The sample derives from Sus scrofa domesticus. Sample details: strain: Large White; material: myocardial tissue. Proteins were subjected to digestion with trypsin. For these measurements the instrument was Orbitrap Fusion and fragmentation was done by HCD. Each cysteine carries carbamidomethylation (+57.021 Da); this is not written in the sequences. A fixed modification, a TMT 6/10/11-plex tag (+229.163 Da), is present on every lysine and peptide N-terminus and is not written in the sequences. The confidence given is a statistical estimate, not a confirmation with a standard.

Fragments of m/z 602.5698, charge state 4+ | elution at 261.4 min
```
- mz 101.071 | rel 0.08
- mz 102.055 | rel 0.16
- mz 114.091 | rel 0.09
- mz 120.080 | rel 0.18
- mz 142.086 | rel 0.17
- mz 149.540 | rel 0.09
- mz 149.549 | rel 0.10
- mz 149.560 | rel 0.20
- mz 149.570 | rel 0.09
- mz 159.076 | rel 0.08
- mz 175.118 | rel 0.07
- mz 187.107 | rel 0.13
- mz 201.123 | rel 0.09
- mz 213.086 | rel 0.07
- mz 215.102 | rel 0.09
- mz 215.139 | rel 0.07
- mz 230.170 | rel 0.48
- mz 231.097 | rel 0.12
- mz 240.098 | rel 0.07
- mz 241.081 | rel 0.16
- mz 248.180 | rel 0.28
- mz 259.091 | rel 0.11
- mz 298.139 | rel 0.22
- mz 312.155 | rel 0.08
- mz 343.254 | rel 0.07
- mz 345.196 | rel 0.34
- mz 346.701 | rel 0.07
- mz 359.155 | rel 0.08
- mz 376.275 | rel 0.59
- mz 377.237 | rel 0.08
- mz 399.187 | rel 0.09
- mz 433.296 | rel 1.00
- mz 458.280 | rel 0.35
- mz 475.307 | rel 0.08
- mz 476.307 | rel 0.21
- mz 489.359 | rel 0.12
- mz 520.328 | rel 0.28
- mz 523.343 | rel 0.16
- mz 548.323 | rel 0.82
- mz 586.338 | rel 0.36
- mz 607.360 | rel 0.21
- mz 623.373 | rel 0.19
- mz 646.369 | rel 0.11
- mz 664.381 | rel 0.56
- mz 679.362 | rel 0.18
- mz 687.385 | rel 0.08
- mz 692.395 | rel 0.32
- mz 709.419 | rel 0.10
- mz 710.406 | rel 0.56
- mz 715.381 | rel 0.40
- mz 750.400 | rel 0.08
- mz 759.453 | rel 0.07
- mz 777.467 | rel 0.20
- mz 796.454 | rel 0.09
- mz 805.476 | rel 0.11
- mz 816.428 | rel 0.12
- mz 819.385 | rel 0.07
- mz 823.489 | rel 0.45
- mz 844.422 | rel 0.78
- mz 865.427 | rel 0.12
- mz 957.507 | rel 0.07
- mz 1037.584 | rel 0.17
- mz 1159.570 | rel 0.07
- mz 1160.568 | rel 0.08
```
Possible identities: {"N(deam)LQEEISDLTEQLGSSGK": 0.99}
Chemical formula: C96[13C]8H173N23[15N]2O39
Calculated monoisotopic mass: 2406.2532 Da
Precursor error: -1.3 ppm
Matched intensity: 54%
Observed mass: 2406.250 Da
Order taken from the database: S7-D8, L9-Q12
Interpreted peaks: imm(Q) (101.071) | imm(E) (102.055) | IS internal (201.123) | TE-18 internal (213.086) | LT internal (215.139) | whole tag (230.170) | TE internal (231.097) | EE-18 internal (241.081) | EE internal (259.091) | b1 (345.196) | TEQ internal (359.155) | y1 (376.275) | y2 (433.296) | b2 (458.280) | y3 (520.328) | b3 (586.338) | y4 (607.360) | y5-18 (646.369) | y5 (664.381) | a4 (687.385) | b4 (715.381) | y6-18 (759.453) | y6 (777.467) | a5 (816.428) | b5 (844.422) | b6 (957.507) | b8 (1159.570) | b8 M+1 (1160.568)